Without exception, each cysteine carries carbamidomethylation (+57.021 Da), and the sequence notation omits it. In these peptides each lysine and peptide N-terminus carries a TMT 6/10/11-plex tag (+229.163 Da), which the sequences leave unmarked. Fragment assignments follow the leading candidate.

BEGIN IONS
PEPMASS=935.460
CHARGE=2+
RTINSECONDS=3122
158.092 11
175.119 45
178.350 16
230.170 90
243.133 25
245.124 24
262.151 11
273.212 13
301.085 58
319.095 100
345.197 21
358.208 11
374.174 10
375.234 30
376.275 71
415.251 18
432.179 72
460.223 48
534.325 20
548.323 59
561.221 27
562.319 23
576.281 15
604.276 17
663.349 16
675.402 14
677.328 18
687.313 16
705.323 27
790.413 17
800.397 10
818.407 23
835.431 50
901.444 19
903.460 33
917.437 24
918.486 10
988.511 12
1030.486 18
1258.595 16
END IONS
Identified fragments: 376.275 y1, 548.323 y3, 663.349 y4, 345.197 b1, 460.223 b2, 604.276 b4, 705.323 b5, 818.407 b6, 988.511 y7-CH4SO, 687.313 b5-H2O, 800.397 b6-H2O, 901.444 b7-CH4SO, 1030.486 b8-CH4SO, 1258.595 b10-CH4SO, 576.281 a4, 677.328 a5, 790.413 a6, 903.460 precursor-CH4SO++, 230.170 cleaved tag
Hits:
1) DDGSTLM(ox)EIDGDK [0.99]
Modifications: oxidation on M7
Matched intensity: 47%
Bonds covered: 8 of 12
Protein match: Actin-like protein 6A (ACTL6A, O96019)
Protein's organism: Homo sapiens
Measured neutral mass: 1868.905 Da

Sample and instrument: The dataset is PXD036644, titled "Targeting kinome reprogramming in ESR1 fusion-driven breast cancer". Species listed for the study: Homo sapiens and Mus musculus. Conditions of this sample: material: patient-derived xenograft tumor; clinical group: ER-positive breast cancer; fraction: 04. Enzyme: trypsin. The spectra come from LTQ Orbitrap, and fragmentation was by HCD.